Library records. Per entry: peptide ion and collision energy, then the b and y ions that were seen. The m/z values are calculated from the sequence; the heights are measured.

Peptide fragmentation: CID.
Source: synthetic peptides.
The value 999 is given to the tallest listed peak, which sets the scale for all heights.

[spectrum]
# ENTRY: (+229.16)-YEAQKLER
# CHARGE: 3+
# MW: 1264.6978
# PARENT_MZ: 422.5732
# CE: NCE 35
(175.119 290) <y1>
(273.174 120) <y4^2>
(304.162 150) <y2>
(337.203 50) <y5^2>
(372.722 390) <y6^2>
(393.234 80) <b1>
(417.246 999) <y3>
(481.779 90) <b6^2>
(522.276 450) <b2>
(545.341 400) <y4>
(546.300 350) <b7^2>
(593.313 280) <b3>
(673.399 30) <y5>
(721.372 210) <b4>
(849.467 20) <b5>

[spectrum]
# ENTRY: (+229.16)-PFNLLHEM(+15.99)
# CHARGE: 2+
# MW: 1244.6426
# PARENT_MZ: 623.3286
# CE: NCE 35
(295.096 60) <y2>
(432.155 270) <y3>
(474.291 20) <b2>
(476.284 569) <b6^2>
(540.806 999) <b7^2>
(545.239 60) <y4>
(588.334 70) <b3>
(658.323 20) <y5>
(701.418 230) <b4>
(772.366 10) <y6>
(814.502 869) <b5>
(951.561 300) <b6>
(1080.604 20) <b7>

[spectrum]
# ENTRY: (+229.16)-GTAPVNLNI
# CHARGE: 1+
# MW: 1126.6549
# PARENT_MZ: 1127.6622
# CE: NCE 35
(388.239 150) <b2>
(459.276 490) <b3>
(556.329 80) <b4>
(655.398 400) <b5>
(669.393 240) <y6>
(740.430 70) <y7>
(769.441 829) <b6>
(882.525 999) <b7>
(996.568 909) <b8>

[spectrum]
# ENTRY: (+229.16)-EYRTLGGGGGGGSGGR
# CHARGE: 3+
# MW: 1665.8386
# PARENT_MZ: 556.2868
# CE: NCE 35
(175.119 50) <y1>
(188.601 10) <y4^2>
(289.162 40) <y3>
(331.154 90) <y9^2>
(339.692 150) <b3^2>
(359.213 320) <b1>
(376.194 140) <y4>
(388.176 30) <y11^2>
(390.216 80) <b4^2>
(433.215 130) <y5>
(444.718 20) <y12^2>
(446.758 40) <b5^2>
(475.269 60) <b6^2>
(490.237 160) <y6>
(495.242 70) <y13^2>
(503.780 80) <b7^2>
(522.276 80) <b2>
(532.290 50) <b8^2>
(560.801 60) <b9^2>
(573.292 30) <y14^2>
(589.312 140) <b10^2>
(604.280 170) <y8>
(617.823 220) <b11^2>
(646.333 280) <b12^2>
(654.824 999) <y15^2>
(661.301 280) <y9>
(678.377 20) <b3>
(689.849 290) <b13^2>
(718.323 619) <y10>
(746.871 470) <b15^2>
(775.344 490) <y11>
(888.428 130) <y12>
(989.476 110) <y13>

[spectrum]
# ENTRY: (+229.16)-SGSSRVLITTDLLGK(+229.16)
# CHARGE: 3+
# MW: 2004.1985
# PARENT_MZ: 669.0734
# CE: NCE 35
(273.694 11) <y3^2>
(317.202 33) <b1>
(330.236 11) <y4^2>
(352.698 132) <b5^2>
(374.224 11) <b2>
(376.276 176) <y1>
(387.750 22) <y5^2>
(402.232 44) <b6^2>
(433.297 845) <y2>
(458.774 132) <b7^2>
(461.256 55) <b3>
(488.797 11) <y7^2>
(515.316 143) <b8^2>
(545.339 33) <y8^2>
(546.381 604) <y3>
(548.288 77) <b4>
(565.840 121) <b9^2>
(616.364 154) <b10^2>
(651.416 165) <y10^2>
(659.465 999) <y4>
(673.878 746) <b11^2>
(704.389 55) <b5>
(729.466 33) <y11^2>
(730.420 736) <b12^2>
(772.982 143) <y12^2>
(774.492 187) <y5>
(786.962 516) <b13^2>
(803.457 33) <b6>
(815.472 88) <b14^2>
(816.498 132) <y13^2>
(845.009 66) <y14^2>
(875.540 110) <y6>
(916.541 285) <b7>
(976.588 143) <y7>
(1029.625 55) <b8>
(1089.672 44) <y8>
(1130.673 11) <b9>
(1202.756 22) <y9>
(1301.824 22) <y10>
(1346.748 66) <b11>
(1459.832 22) <b12>
(1572.916 11) <b13>

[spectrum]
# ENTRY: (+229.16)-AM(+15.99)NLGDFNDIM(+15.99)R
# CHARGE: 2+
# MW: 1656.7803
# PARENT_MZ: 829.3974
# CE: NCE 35
(301.207 69) <b1>
(435.238 551) <y3>
(562.286 69) <b3>
(675.370 138) <b4>
(732.391 34) <b5>
(811.377 964) <y6>
(847.418 999) <b6>
(926.404 34) <y7>
(983.425 103) <y8>
(994.487 34) <b7>
(1096.509 34) <y9>
(1108.529 34) <b8>
(1210.552 34) <y10>
(1223.556 723) <b9>
(1336.641 103) <b10>
(1483.676 69) <b11>